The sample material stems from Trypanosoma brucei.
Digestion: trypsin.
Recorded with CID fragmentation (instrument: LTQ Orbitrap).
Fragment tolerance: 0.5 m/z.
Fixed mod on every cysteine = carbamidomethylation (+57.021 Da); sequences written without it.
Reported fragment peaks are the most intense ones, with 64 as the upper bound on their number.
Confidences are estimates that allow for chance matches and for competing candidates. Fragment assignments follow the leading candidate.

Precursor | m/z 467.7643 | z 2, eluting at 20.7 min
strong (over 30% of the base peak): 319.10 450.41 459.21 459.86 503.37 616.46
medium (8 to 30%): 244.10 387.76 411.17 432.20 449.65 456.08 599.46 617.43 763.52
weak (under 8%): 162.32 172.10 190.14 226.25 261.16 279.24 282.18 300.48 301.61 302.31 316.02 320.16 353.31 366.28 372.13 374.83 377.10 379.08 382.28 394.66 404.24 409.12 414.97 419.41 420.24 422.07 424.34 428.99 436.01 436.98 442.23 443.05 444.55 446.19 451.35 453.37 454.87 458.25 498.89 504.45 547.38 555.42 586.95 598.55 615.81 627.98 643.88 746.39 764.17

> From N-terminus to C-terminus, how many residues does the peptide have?
Its length is 8 residues.

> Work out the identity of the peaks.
{"y2+ +PK": 244.10, "y3+ +K": 372.13, "y4+ +M": 503.37, "y5+ +I": 616.46, "y6+ +F": 763.52, "y7++ +G": 411.17, "b2+ +NG": 172.10, "b3+ +F": 319.10, "b4+ +I": 432.20, "y5-NH3+": 599.46, "precursor-H2O++": 459.21, "y4+ iso1": 504.45, "y5+ iso1": 617.43}

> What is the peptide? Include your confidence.
NGFIMKPK [near certain]

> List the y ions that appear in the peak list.
y2, y3, y4, y5, y6 and y7.

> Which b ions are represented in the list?
b2, b3 and b4.

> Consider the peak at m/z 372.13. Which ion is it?
The ion y3+ accounts for m/z 372.13: the last 3 residues (KPK), charge 1+.